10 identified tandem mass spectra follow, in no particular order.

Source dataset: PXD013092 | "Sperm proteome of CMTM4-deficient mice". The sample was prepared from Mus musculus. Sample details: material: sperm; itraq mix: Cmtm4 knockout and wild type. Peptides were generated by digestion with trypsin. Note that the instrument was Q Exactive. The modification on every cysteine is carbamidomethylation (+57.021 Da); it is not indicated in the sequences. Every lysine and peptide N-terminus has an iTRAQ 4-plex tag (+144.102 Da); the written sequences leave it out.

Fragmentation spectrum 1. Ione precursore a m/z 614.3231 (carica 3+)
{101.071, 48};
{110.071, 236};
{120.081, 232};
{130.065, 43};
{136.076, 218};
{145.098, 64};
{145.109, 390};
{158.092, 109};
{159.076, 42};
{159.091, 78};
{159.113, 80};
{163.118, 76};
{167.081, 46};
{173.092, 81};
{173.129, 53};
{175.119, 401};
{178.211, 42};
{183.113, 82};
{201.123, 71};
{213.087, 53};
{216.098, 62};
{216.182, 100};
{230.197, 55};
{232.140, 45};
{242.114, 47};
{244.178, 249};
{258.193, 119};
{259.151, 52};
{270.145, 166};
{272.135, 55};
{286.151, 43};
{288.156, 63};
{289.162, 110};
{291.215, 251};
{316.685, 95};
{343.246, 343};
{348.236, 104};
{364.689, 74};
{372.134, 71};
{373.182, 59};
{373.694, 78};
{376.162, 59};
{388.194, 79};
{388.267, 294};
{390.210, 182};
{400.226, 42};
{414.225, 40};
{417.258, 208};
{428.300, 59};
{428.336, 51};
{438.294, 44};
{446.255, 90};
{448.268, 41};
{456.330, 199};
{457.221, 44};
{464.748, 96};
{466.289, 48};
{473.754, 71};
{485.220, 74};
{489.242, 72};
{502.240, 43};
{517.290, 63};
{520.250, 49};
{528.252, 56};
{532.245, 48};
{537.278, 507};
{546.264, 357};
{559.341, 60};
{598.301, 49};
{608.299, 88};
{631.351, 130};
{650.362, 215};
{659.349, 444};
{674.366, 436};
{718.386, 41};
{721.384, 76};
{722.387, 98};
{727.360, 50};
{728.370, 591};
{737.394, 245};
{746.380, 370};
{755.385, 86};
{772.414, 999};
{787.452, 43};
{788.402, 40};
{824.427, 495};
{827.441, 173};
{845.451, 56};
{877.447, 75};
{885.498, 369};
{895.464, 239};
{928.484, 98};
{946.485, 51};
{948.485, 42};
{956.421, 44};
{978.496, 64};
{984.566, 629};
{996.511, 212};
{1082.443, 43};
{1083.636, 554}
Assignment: NETGLSVTASSLFTGGR (0.99)
Modifications: only the fixed ones
Bond coverage: 16 of 16
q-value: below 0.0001
Fragment matches: {"y1": 175.119, "y2": 232.140, "y3": 289.162, "y4": 390.210, "y5": 537.278, "y6": 650.362, "y7": 737.394, "y8": 824.427, "y9": 895.464, "y10": 996.511, "b1": 259.151, "b2": 388.194, "b3": 489.242, "b4": 546.264, "b5": 659.349, "b6": 746.380, "b7": 845.451, "y1-NH3": 158.092, "y3-NH3": 272.135, "y4-NH3": 373.182, "y5-NH3": 520.250, "y9-H2O": 877.447, "y10-H2O": 978.496, "y15-H2O²⁺": 718.386, "b4-H2O": 528.252, "b6-H2O": 728.370, "b7-H2O": 827.441, "b8-H2O": 928.484, "a5": 631.351, "int TGG": 216.098, "int SVT-H2O": 270.145, "int SVT": 288.156, "F immonium": 120.081, "cleaved tag": 145.109}

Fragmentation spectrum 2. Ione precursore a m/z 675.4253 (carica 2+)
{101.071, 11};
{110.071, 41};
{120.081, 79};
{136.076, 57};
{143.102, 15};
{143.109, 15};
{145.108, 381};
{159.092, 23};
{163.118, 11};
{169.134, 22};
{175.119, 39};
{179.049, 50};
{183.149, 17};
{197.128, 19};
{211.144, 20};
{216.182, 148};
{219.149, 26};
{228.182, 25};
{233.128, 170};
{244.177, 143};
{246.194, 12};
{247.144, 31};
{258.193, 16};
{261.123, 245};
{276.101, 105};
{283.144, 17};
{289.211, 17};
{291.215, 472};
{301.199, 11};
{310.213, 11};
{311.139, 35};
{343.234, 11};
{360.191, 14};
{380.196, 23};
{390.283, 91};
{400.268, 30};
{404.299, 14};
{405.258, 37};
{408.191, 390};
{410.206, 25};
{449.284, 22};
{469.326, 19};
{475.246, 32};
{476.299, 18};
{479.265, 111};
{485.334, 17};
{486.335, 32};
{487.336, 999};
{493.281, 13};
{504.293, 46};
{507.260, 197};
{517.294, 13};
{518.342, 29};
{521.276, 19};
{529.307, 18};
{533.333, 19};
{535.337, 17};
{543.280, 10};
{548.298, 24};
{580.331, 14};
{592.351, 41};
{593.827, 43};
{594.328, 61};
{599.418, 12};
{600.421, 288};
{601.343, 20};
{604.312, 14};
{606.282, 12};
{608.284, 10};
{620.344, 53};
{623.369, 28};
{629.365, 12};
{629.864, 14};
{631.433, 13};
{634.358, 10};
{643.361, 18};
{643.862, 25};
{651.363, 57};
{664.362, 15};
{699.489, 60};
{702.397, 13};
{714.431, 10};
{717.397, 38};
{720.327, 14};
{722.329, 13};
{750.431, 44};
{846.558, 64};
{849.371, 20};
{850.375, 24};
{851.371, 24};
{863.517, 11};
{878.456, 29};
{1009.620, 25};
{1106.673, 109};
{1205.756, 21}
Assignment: VPYFVLPVK (0.99)
Modifications: only the fixed ones
Bond coverage: 8 of 8
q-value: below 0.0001
Fragment matches: {"y1": 291.215, "y2": 390.283, "y3": 487.336, "y4": 600.421, "y5": 699.489, "y6": 846.558, "y7": 1009.620, "y8": 1106.673, "b1": 244.177, "b3": 504.293, "b4": 651.363, "b5": 750.431, "b6": 863.517, "y3-H2O": 469.326, "a1": 216.182, "a3": 476.299, "a4": 623.369, "int PV-CO": 169.134, "int LP-CO": 183.149, "int PV": 197.128, "int LP": 211.144, "int FV-CO": 219.149, "int PY-CO": 233.128, "int FV": 247.144, "int PY": 261.123, "int YF-CO": 283.144, "int VLP": 310.213, "int YF": 311.139, "int PYF": 408.191, "int YFV": 410.206, "int PYFV": 507.260, "int PYFVL": 620.344, "int PYFVLP": 717.397, "F immonium": 120.081, "Y immonium": 136.076, "cleaved tag": 145.108}

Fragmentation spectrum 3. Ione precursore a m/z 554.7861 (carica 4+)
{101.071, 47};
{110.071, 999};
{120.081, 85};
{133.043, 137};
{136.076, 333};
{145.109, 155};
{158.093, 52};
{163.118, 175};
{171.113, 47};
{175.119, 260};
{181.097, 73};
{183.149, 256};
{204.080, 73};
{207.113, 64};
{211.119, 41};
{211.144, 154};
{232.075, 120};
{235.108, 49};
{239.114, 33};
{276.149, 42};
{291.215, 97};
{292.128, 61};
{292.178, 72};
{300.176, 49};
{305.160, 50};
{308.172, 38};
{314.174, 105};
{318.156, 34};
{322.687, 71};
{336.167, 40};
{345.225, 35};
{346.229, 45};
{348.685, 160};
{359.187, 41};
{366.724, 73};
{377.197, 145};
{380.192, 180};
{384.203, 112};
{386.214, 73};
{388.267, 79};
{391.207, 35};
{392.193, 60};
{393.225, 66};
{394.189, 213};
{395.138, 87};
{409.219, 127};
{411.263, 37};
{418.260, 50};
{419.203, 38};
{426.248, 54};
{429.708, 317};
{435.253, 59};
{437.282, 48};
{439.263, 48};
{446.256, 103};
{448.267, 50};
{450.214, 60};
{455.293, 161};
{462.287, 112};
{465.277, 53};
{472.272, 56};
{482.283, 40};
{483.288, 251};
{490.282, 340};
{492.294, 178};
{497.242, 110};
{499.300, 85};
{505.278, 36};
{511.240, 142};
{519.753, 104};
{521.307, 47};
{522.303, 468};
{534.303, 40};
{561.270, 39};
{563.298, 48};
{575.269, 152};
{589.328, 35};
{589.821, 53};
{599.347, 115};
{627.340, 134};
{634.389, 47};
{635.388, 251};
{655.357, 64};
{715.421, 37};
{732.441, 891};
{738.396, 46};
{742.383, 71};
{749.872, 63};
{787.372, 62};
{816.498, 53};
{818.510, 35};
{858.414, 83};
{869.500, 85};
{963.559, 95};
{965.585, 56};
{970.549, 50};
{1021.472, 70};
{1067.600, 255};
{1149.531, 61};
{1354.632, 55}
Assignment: MTLHCAYQPTHPIISFR (0.99)
Modifications: only the fixed ones
Bond coverage: 15 of 16
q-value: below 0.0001
Fragment matches: {"y1": 175.119, "y3": 409.219, "y4": 522.303, "y5": 635.388, "y6": 732.441, "y6²⁺": 366.724, "y7": 869.500, "y7²⁺": 435.253, "y8": 970.549, "y9": 1067.600, "y9²⁺": 534.303, "b1": 276.149, "b2": 377.197, "b3": 490.282, "b4": 627.340, "b4²⁺": 314.174, "b5": 787.372, "b5²⁺": 394.189, "b6": 858.414, "b6²⁺": 429.708, "b7": 1021.472, "b7²⁺": 511.240, "b8": 1149.531, "b8²⁺": 575.269, "y1-NH3": 158.093, "y2-NH3": 305.160, "y3-H2O": 391.207, "y3-NH3": 392.193, "y4-NH3": 505.278, "y6-NH3": 715.421, "y7-H2O²⁺": 426.248, "y10-H2O²⁺": 589.328, "y10-NH3²⁺": 589.821, "b2-H2O": 359.187, "b3-H2O": 472.272, "a3": 462.287, "a4": 599.347, "int PI-CO": 183.149, "int CA-CO": 204.080, "int AY-CO": 207.113, "int TH-CO": 211.119, "int PI": 211.144, "int CA": 232.075, "int AY": 235.108, "int TH": 239.114, "int YQ": 292.128, "int PTH-H2O": 318.156, "int PTH": 336.167, "int CAY": 395.138, "int PIIS": 411.263, "Q immonium": 101.071, "H immonium": 110.071, "F immonium": 120.081, "C(cam) immonium": 133.043, "Y immonium": 136.076, "cleaved tag": 145.109}

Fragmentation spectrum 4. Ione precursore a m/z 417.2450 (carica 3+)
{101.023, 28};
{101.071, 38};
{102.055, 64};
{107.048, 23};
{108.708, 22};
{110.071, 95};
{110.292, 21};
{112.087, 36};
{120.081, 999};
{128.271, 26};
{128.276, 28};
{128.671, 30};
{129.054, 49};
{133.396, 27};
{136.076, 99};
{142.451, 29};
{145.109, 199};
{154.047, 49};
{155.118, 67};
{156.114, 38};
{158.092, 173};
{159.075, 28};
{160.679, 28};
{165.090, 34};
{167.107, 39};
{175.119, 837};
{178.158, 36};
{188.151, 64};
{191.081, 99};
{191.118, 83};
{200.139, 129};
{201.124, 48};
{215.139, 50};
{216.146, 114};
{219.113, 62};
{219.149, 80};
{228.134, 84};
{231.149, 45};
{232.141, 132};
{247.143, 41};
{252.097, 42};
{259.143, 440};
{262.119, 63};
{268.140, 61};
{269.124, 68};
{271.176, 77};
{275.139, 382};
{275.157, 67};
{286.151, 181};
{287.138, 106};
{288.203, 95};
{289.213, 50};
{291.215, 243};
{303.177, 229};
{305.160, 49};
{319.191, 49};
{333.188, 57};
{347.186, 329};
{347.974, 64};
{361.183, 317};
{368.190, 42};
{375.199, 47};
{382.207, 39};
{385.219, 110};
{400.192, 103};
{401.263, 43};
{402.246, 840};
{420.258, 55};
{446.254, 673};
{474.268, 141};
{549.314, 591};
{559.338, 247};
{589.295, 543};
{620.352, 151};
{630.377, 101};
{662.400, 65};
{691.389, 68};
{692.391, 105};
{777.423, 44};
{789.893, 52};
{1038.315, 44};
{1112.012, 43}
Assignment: AMVLAAFVQR (0.99)
Modifications: only the fixed ones
Bond coverage: 9 of 9
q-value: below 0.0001
Fragment matches: {"y1": 175.119, "y2": 303.177, "y3": 402.246, "y4": 549.314, "y4²⁺": 275.157, "y5": 620.352, "y6": 691.389, "b1": 216.146, "b2": 347.186, "b3": 446.254, "b4": 559.338, "b5": 630.377, "y1-NH3": 158.092, "y2-NH3": 286.151, "y3-NH3": 385.219, "a1": 188.151, "a2": 319.191, "int AF-CO": 191.118, "int VQ-CO": 200.139, "int AF": 219.113, "int FV-CO": 219.149, "int VQ": 228.134, "int FV": 247.143, "int FVQ": 375.199, "Q immonium": 101.071, "R-NH3 immonium": 112.087, "F immonium": 120.081, "cleaved tag": 145.109}

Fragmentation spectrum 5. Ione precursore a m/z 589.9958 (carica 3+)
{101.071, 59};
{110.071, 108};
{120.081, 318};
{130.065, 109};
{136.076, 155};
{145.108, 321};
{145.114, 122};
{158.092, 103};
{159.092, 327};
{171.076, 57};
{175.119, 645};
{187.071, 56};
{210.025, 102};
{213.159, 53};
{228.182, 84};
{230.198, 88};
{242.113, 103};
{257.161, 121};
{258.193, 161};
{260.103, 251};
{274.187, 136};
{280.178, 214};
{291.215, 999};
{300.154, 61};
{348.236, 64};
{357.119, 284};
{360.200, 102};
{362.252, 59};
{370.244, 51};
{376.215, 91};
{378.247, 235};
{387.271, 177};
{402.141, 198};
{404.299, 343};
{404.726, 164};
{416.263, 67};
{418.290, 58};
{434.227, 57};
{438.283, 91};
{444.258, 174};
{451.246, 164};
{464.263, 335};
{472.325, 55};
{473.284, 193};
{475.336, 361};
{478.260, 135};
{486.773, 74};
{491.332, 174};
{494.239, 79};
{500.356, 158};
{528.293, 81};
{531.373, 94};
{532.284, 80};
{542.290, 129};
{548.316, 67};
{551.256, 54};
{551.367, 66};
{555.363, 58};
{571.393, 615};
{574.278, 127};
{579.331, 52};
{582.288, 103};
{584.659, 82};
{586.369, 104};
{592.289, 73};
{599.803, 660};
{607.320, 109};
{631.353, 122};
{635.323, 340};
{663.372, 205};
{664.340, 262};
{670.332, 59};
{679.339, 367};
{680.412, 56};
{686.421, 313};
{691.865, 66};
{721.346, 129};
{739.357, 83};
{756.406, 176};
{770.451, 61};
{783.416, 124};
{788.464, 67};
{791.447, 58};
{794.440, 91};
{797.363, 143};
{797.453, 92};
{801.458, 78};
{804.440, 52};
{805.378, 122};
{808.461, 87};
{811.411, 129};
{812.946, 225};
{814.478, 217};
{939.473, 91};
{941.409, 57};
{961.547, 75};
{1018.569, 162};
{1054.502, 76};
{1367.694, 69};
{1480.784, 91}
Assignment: ILTTNTWSSELSK (0.99)
Modifications: only the fixed ones
Bond coverage: 7 of 12
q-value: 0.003
Fragment matches: {"y1": 291.215, "y2": 378.247, "y3": 491.332, "y6": 794.440, "b1": 258.193, "b3": 472.325, "b6": 788.464, "y1-NH3": 274.187, "y8-H2O²⁺": 532.284, "b4-H2O": 555.363, "b6-H2O": 770.451, "a1": 230.198, "W immonium": 159.092, "cleaved tag": 145.108}

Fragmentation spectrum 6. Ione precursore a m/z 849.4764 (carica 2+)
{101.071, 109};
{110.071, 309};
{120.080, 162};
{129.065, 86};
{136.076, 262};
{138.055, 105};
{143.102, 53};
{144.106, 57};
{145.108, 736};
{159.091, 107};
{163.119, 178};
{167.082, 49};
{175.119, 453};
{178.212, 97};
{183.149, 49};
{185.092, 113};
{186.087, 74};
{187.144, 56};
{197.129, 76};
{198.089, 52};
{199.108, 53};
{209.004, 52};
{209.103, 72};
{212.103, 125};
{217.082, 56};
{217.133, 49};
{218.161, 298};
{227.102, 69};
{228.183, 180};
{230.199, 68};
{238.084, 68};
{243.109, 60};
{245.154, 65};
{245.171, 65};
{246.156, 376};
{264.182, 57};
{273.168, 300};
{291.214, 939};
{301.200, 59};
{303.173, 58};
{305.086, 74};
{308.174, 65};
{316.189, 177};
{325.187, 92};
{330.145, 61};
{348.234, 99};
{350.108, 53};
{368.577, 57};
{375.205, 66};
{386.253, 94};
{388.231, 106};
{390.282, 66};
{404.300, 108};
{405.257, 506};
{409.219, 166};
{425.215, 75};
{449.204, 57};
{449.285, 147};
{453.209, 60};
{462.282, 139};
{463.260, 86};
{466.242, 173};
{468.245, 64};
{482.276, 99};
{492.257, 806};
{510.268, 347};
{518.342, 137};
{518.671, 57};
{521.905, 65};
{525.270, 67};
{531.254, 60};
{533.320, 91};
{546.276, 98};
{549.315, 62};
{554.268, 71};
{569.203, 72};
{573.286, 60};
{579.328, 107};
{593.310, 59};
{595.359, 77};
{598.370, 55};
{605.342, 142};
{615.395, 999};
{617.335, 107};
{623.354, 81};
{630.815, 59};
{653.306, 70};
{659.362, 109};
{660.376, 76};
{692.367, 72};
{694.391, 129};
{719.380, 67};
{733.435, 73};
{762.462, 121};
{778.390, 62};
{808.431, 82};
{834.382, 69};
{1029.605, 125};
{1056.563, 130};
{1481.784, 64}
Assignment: TYTIANQFPLNK (0.99)
Modifications: only the fixed ones
Bond coverage: 11 of 11
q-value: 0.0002
Fragment matches: {"y1": 291.214, "y2": 405.257, "y3": 518.342, "y4": 615.395, "y5": 762.462, "b1": 246.156, "b2": 409.219, "b3": 510.268, "b4": 623.354, "b5": 694.391, "b6": 808.431, "y2-NH3": 388.231, "y4-NH3": 598.370, "b3-H2O": 492.257, "b4-H2O": 605.342, "a1": 218.161, "a3": 482.276, "a4": 595.359, "int AN": 186.087, "int NQ": 243.109, "int PLN": 325.187, "Q immonium": 101.071, "F immonium": 120.080, "Y immonium": 136.076, "cleaved tag": 145.108}

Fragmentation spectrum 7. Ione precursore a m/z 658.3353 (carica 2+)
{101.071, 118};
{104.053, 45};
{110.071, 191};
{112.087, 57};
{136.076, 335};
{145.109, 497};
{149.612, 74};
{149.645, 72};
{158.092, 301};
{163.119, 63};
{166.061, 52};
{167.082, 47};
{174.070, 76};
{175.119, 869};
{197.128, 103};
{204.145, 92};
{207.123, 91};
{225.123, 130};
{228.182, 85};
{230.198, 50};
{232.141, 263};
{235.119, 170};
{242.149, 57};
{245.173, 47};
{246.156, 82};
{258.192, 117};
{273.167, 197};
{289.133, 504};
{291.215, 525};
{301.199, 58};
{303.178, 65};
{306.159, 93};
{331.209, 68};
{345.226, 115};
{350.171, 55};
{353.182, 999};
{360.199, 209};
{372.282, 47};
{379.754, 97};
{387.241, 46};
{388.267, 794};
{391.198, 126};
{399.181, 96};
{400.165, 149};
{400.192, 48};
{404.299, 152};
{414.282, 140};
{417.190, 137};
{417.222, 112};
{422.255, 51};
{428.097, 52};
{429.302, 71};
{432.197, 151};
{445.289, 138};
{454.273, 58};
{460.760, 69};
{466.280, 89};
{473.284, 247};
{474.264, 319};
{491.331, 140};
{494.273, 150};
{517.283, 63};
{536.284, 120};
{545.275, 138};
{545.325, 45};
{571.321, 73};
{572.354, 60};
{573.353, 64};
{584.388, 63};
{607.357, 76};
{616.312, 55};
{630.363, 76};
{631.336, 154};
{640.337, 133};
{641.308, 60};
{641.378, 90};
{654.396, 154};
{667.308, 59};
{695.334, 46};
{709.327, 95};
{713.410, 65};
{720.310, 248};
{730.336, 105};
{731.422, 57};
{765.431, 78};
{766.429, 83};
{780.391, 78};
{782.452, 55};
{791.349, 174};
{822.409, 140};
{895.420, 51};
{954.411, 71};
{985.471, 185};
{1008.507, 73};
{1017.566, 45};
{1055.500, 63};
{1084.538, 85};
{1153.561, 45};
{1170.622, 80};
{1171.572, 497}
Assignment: SVYIYENQR (0.90)
Modifications: only the fixed ones
Bond coverage: 7 of 8
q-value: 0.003
Fragment matches: {"y1": 175.119, "y2": 303.178, "y3": 417.222, "y5": 709.327, "y6": 822.409, "y7": 985.471, "y8": 1084.538, "b1": 232.141, "b2": 331.209, "b3": 494.273, "b4": 607.357, "y1-NH3": 158.092, "y3-NH3": 400.192, "a1": 204.145, "a3": 466.280, "Q immonium": 101.071, "R-NH3 immonium": 112.087, "Y immonium": 136.076, "cleaved tag": 145.109}

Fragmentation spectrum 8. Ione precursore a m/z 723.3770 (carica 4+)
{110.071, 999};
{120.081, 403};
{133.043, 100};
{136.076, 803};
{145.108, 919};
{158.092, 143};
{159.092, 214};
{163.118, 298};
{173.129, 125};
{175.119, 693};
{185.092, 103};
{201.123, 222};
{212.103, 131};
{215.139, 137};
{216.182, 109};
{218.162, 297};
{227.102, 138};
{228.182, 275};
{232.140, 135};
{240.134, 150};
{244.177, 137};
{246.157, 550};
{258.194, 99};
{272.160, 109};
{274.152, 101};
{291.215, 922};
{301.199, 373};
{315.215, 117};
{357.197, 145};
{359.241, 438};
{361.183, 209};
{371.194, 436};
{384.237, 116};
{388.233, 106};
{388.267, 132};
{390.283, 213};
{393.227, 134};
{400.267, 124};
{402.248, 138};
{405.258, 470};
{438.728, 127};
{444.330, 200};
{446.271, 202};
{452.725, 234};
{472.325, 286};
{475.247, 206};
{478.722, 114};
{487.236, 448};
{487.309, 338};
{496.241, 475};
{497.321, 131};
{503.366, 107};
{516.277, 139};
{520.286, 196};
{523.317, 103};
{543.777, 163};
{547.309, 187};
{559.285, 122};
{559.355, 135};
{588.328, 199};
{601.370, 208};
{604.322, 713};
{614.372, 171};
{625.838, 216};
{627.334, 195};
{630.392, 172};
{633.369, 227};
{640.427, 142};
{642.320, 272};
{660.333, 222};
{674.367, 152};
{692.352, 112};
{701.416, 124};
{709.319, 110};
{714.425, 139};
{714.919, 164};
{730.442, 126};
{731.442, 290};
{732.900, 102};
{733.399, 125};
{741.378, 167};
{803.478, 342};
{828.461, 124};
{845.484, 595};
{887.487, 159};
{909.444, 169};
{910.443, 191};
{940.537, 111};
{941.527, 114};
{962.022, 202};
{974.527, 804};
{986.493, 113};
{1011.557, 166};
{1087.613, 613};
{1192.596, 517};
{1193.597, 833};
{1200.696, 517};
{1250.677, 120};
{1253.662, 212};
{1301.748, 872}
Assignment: TFPNHYSIVTGLYPESHGIIDNK (0.99)
Modifications: only the fixed ones
Bond coverage: 13 of 22
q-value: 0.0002
Fragment matches: {"y1": 291.215, "y2": 405.258, "y3": 520.286, "y4": 633.369, "y6": 803.478, "y7": 940.537, "y10": 1253.662, "y10²⁺": 627.334, "b1": 246.157, "b2": 393.227, "b4": 604.322, "b5": 741.378, "b5²⁺": 371.194, "b6²⁺": 452.725, "b7²⁺": 496.241, "y2-NH3": 388.233, "y20-NH3²⁺": 1192.596, "b7-H2O²⁺": 487.236, "b8-H2O²⁺": 543.777, "a1": 218.162, "int TGL": 272.160, "H immonium": 110.071, "F immonium": 120.081, "Y immonium": 136.076, "cleaved tag": 145.108}

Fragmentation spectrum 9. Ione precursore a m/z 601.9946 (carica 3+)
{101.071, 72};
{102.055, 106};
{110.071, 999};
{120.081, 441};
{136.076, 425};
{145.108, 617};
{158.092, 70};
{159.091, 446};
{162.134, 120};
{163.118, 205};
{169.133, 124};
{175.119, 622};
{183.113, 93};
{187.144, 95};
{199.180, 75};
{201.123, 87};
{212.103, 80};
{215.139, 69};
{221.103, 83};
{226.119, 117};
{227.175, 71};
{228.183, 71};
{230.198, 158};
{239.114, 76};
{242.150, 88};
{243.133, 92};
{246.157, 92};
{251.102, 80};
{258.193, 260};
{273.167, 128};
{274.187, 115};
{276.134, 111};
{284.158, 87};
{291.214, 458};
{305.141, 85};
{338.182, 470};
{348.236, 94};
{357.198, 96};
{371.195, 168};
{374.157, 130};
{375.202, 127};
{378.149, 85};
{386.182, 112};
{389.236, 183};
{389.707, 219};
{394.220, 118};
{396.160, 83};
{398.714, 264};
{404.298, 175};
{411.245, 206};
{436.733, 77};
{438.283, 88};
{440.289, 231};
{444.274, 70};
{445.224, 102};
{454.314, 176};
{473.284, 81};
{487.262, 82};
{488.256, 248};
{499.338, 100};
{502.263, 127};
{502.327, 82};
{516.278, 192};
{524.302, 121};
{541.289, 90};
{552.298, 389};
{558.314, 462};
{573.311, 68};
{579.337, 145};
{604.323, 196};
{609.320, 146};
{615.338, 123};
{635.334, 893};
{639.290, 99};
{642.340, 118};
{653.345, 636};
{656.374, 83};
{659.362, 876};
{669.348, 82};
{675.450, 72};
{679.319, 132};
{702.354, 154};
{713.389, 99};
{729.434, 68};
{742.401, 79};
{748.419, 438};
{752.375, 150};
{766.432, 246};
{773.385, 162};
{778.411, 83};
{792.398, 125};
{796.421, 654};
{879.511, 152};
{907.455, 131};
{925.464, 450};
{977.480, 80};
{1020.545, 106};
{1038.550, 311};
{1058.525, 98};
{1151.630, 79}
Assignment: IMYTILEHTFHVR (0.99)
Modifications: only the fixed ones
Bond coverage: 12 of 12
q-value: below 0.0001
Fragment matches: {"y1": 175.119, "y2": 274.187, "y3": 411.245, "y4": 558.314, "y5": 659.362, "y6": 796.421, "y6²⁺": 398.714, "y7": 925.464, "y8": 1038.550, "y9": 1151.630, "b1": 258.193, "b2": 389.236, "b3": 552.298, "b4": 653.345, "b5": 766.432, "b6": 879.511, "b8²⁺": 573.311, "y1-NH3": 158.092, "y3-NH3": 394.220, "y4-NH3": 541.289, "y5-NH3": 642.340, "y6-H2O": 778.411, "y6-H2O²⁺": 389.707, "y7-H2O": 907.455, "y8-H2O": 1020.545, "b4-H2O": 635.334, "b5-H2O": 748.419, "a1": 230.198, "a3": 524.302, "int TI-CO": 187.144, "int IL-CO": 199.180, "int TI": 215.139, "int HT-H2O": 221.103, "int IL": 227.175, "int HT": 239.114, "int LE": 243.133, "int MYT-H2O": 378.149, "int HTF": 386.182, "int MYT": 396.160, "E immonium": 102.055, "H immonium": 110.071, "F immonium": 120.081, "Y immonium": 136.076, "cleaved tag": 145.108}

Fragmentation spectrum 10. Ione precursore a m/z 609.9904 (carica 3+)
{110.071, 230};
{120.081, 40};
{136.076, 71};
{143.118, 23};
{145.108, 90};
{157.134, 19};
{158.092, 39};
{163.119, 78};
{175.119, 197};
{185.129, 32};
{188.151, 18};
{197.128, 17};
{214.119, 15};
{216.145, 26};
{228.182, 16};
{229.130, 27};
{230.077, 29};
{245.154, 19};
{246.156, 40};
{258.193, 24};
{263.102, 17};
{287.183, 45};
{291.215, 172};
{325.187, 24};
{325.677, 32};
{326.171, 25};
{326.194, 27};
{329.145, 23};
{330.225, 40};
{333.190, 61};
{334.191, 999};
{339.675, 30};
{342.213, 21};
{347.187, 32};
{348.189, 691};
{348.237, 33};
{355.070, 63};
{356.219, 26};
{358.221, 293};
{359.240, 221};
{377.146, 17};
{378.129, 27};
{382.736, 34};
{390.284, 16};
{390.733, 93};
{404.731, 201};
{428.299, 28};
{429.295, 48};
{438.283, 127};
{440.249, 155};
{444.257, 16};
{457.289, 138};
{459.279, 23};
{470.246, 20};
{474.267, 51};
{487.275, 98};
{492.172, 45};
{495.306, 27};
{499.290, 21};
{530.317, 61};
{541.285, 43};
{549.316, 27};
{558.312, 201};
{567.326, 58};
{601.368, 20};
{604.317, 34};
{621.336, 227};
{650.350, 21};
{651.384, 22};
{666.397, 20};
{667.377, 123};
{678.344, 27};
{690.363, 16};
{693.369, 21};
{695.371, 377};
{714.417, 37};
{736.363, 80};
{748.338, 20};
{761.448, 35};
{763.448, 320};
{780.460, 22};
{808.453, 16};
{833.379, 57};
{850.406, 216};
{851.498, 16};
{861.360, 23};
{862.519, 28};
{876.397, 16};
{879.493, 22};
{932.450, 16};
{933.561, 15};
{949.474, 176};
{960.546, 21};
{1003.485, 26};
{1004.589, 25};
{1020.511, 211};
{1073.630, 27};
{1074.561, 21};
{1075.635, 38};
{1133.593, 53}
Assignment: RGEAHLAVNDFDLAR (0.99)
Modifications: only the fixed ones
Bond coverage: 12 of 14
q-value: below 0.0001
Fragment matches: {"y1": 175.119, "y2": 246.156, "y3": 359.240, "y4": 474.267, "y5": 621.336, "y6": 736.363, "y7": 850.406, "y8": 949.474, "y9": 1020.511, "y10": 1133.593, "b3": 487.275, "b4": 558.312, "b5": 695.371, "b5²⁺": 348.189, "b6": 808.453, "b6²⁺": 404.731, "b7": 879.493, "b7²⁺": 440.249, "b10²⁺": 604.317, "y1-NH3": 158.092, "y2-NH3": 229.130, "y3-NH3": 342.213, "y7-NH3": 833.379, "y8-NH3": 932.450, "y9-NH3": 1003.485, "b3-NH3": 470.246, "b4-NH3": 541.285, "b5-NH3": 678.344, "b5-NH3²⁺": 339.675, "b8-H2O": 960.546, "a3": 459.279, "a4": 530.317, "a5": 667.377, "a6": 780.460, "a7": 851.498, "int LA-CO": 157.134, "int LA": 185.129, "int VN": 214.119, "int ND": 230.077, "int DF": 263.102, "int VND": 329.145, "int NDF": 377.146, "int DFD": 378.129, "int NDFD": 492.172, "H immonium": 110.071, "F immonium": 120.081, "cleaved tag": 145.108}